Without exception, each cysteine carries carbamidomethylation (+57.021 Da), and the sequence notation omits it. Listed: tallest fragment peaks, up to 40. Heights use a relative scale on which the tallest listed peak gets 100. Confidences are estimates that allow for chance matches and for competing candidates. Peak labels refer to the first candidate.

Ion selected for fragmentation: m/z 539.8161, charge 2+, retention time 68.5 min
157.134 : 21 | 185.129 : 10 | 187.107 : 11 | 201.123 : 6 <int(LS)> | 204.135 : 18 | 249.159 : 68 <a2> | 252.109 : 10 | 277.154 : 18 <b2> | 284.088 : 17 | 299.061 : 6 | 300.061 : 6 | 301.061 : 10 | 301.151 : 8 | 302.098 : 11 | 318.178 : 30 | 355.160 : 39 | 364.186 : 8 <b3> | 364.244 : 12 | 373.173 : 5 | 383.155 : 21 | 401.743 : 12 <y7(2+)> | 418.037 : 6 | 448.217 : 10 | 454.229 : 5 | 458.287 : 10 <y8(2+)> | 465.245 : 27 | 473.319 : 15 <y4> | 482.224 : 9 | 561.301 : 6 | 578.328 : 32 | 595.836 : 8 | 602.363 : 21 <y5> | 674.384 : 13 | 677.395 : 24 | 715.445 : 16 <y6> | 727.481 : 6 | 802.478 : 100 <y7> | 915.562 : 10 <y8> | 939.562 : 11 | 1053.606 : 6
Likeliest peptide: YLSLEGLRK
Match probability: 0.99
Modified residues: none | Formula: C49H83N13O14 | Monoisotopic mass: 1077.6182 Da | Error: -0.6 ppm | Share of listed intensity explained: 42% | Bond coverage: 5 of 8 | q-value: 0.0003 | Species: Aquifex aeolicus | Order taken from the database: G6-K9

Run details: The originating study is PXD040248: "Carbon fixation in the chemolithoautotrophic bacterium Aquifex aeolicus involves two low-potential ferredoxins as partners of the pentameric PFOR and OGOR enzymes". The sample was obtained from Aquifex aeolicus. Proteolysis was carried out with trypsin. The spectra come from Q Exactive, and fragmentation was by HCD.